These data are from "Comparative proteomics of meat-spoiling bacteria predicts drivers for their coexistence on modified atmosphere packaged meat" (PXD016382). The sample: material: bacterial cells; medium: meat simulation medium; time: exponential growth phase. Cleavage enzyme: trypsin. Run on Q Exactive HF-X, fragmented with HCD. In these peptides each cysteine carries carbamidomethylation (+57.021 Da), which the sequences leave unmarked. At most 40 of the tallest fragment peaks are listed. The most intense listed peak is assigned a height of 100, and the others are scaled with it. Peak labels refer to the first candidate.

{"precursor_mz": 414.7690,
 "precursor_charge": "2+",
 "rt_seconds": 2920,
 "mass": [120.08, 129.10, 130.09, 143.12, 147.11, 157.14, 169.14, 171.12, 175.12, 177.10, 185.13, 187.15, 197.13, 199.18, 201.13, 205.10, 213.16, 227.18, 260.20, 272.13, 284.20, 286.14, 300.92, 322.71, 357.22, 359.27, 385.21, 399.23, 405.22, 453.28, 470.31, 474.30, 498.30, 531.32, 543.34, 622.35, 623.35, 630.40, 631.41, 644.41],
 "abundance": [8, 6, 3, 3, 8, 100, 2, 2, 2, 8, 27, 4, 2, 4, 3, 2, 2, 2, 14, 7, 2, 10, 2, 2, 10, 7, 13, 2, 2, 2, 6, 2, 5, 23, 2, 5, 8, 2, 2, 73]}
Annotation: 147.11 [y1] | 260.20 [y2] | 359.27 [y3] | 474.30 [y4] | 531.32 [y5] | 644.41 [y6] | 322.71 [y6^2] | 185.13 [b2] | 129.10 [y1-18] | 130.09 [y1-17] | 157.14 [a2] | 143.12 [internal LG-28] | 171.12 [internal LG] | 199.18 [internal IL-28] | 213.16 [internal VL] | 227.18 [internal IL] | 272.13 [internal GDV] | 284.20 [internal ILG] | 286.14 [internal LGD] | 385.21 [internal LGDV] | 399.23 [internal ILGD]
Top candidate: AILGDVLK - confident
Modifications: none | Formula: C38H69N9O11 | Mass error: +14.2 ppm | Share of listed intensity explained: 81% | Cleavages seen: 6 of 7 | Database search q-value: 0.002 | From protein: Ribonuclease M5 (rnmV, A0A1D2L0G5) | Neutral mass: 827.523 Da